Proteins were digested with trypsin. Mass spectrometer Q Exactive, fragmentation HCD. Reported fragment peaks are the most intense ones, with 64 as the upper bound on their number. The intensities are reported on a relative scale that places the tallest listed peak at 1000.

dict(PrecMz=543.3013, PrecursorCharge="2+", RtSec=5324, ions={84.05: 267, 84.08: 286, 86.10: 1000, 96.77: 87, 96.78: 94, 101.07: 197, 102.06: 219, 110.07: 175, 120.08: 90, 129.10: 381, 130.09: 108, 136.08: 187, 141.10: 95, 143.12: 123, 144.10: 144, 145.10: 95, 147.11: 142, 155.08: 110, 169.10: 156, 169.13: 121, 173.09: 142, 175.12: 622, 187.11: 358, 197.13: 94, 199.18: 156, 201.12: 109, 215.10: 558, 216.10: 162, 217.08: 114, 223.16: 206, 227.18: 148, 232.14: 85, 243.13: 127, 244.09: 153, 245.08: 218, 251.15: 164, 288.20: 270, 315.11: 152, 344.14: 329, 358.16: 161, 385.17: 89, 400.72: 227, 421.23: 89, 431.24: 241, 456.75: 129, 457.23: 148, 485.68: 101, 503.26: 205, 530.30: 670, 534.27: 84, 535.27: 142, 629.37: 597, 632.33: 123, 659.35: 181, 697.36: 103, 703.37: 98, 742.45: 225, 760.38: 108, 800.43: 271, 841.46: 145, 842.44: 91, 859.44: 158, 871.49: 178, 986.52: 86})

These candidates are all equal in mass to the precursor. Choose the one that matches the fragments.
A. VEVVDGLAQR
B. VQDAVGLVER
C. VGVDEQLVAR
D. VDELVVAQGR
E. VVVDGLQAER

Result: D, VDELVVAQGR. b and y ions with a match: 3 for A, 2 for B, 2 for C, 10 for D and 3 for E.

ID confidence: 99%
Marked peaks:
ion	m/z
y1+	175.12
y2+	232.14
y4+	431.24
y5+	530.30
y6+	629.37
y7+	742.45
y9+	986.52
b2+	215.10
b3+	344.14
b4+	457.23
a2+	187.11
int. DEL	358.16
immonium E-H2O	84.05
immonium L/I	86.10
immonium Q	101.07
immonium E	102.06